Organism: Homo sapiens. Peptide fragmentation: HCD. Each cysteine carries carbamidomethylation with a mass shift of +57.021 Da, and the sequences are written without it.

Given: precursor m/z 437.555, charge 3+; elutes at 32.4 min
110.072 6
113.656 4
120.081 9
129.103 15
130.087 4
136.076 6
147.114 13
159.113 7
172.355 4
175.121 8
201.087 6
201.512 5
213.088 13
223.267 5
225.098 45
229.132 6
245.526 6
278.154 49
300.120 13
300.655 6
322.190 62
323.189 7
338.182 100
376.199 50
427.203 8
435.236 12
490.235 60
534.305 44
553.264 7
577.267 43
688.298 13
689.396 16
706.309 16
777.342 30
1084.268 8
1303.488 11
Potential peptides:
1. SHLPVAESPDMK 0.99
PTMs: none
Elemental formula: C56H91N15O19S
Theoretical neutral mass: 1309.6336 Da
Backbone bonds with an ion: 9 of 11
Neutral mass: 1309.643 Da
Explained peaks: y1 (147.114) | y2 (278.154) | y4 (490.235) | y5 (577.267) | y6 (706.309) | y7 (777.342) | b2 (225.098) | b3 (338.182) | b4 (435.236) | b5 (534.305) | y1-18 (129.103) | y1-17 (130.087) | y6-18 (688.298) | int. AE (201.087) | int. PD (213.088) | int. SPD (300.120) | Imm-H (110.072)